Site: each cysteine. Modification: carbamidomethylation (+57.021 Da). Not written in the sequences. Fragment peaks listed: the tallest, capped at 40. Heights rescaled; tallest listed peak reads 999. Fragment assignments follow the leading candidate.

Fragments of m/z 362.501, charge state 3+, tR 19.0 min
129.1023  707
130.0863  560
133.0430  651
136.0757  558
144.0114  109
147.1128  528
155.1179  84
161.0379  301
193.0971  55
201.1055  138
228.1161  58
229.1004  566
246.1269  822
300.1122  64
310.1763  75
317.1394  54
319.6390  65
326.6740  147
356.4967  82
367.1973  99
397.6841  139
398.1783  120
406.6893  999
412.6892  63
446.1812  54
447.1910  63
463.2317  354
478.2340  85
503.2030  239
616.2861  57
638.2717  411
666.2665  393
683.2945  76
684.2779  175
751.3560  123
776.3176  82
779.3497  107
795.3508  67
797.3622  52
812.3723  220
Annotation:
147.11	y1
310.18	y2
367.20	y3
326.67	y5^2
812.37	y6
406.69	y6^2
463.23	y7^2
776.32	b6
129.10	y1-H2O
130.09	y1-NH3
478.23	y4-H2O
795.35	y6-NH3
397.68	y6-H2O^2
398.18	y6-NH3^2
133.04	a1
246.13	a2
356.50	precursor-H2O^3
317.14	int(CR)
446.18	int(CRE)
503.20	int(CREG)
136.08	Imm-Y
Best candidate: CICREGYK
Probability correct: 99%
Runners-up: none
Chemical formula: C44H72N14O14S2; Bonds covered: 6 of 7; Taxon: Trichoplusia ni; Precursor neutral mass: 1084.481 Da; Peptide ends: one end was not made by the enzyme; Order taken from the database: R4-E5

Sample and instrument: Cleavage enzyme: trypsin. The fragmentation method was HCD, and the measurements were made on Orbitrap Exploris 480.